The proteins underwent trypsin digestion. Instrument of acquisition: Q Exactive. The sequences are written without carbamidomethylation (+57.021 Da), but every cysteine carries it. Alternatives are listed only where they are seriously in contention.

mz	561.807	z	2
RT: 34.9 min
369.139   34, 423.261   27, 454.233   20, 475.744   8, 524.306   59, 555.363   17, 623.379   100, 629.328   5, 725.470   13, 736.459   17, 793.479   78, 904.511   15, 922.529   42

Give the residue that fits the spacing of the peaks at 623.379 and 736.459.
A difference of 113.080 is observed; it matches leucine or isoleucine (L/I), residue mass 113.084.

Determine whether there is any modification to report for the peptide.
No, none.

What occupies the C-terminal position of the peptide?
Lysine, K.

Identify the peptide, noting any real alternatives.
EAEGIVTYLK, firm

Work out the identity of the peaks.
{"b4-18": 369.139, "y3": 423.261, "y4": 524.306, "y5": 623.379, "y6": 736.459, "y7": 793.479, "y8-18": 904.511, "y8": 922.529}